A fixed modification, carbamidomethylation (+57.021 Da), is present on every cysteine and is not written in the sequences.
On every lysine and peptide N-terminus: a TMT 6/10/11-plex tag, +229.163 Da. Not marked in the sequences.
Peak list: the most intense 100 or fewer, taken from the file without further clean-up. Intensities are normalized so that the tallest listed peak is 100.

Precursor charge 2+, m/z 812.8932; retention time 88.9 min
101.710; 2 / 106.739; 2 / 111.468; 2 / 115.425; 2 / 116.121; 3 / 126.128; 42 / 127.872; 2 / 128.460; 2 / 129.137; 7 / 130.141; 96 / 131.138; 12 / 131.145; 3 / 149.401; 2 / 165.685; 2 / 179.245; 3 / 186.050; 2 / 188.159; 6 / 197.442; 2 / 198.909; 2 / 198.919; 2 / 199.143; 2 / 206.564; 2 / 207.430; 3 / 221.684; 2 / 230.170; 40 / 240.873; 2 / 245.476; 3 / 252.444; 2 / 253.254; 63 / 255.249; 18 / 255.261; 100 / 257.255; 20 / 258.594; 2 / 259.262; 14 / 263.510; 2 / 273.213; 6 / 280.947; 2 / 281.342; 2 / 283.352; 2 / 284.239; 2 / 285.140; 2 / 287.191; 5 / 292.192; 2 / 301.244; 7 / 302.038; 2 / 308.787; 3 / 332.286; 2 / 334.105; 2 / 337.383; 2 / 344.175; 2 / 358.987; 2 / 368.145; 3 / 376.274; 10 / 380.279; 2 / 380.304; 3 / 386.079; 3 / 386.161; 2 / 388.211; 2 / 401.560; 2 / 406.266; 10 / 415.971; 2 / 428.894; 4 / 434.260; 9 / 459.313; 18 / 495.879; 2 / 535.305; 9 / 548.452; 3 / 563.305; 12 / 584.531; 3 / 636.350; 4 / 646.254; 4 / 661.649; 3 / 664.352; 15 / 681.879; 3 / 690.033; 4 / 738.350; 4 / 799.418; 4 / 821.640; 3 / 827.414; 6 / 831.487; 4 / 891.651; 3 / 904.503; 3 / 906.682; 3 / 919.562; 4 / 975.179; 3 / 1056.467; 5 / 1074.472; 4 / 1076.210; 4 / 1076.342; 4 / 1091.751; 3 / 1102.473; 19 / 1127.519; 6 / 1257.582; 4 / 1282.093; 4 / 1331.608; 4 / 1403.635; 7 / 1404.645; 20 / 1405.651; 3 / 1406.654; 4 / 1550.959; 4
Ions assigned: 126.128 = reporter ion; 129.137 = reporter ion; 130.141 = reporter ion; 131.138 = reporter ion; 131.145 = reporter ion; 230.170 = intact tag; 287.191 = b1; 376.274 = y1; 406.266 = a2; 434.260 = b2; 459.313 = y2-CH4SO; 535.305 = a3; 563.305 = b3; 664.352 = b4; 799.418 = a5; 827.414 = b5; 1074.472 = a7; 1102.473 = b7; 1127.519 = y7-CH4SO
Leading candidate: GFETYCDM[Oxidation]K
ID confidence: 90%
PTMs: oxidation on M8
Calculated mass: 1623.7679 Da
Precursor error: +2.5 ppm
Share of listed intensity explained: 42%
Cleavages seen: 7 of 8
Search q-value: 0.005
Organism: Mytilus galloprovincialis
Precursor neutral mass: 1623.772 Da
Stretches of unproven order: C6-D7

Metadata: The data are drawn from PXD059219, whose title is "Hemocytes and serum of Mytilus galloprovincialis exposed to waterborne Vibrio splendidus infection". The sample comes from Mytilus galloprovincialis. Proteins were subjected to digestion with trypsin. The spectra were recorded on LTQ Orbitrap Elite.